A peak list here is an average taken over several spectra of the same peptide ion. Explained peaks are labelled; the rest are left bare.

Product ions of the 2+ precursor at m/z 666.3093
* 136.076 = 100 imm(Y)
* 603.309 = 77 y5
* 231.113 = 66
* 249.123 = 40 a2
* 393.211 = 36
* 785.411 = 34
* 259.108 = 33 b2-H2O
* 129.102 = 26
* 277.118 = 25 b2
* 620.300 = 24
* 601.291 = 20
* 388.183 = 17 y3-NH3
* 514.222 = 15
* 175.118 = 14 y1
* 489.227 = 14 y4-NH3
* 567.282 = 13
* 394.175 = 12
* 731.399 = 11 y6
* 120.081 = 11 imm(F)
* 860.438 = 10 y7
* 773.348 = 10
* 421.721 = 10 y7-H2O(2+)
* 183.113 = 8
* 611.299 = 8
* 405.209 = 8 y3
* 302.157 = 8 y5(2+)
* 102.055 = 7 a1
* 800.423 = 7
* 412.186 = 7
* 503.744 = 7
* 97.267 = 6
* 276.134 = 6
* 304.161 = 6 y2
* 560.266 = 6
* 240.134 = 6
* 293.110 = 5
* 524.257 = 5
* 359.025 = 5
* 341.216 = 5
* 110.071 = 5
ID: EFY[+31.9898]EKPTTER
Est. probability: 0.99
Alternative assignments: nothing close
Mods: dioxidation on Y3
Chemical formula: C58H86N14O22
Calculated mass: 1330.6041 Da
Share of listed intensity explained: 53%
Cleavages seen: 7 of 9
Source protein: Small ribosomal subunit protein bS21 (rpsU, P68679)
Residues: 36-45
Protein's organism: Escherichia coli

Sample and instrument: Sample from Escherichia coli. Frag. method: HCD.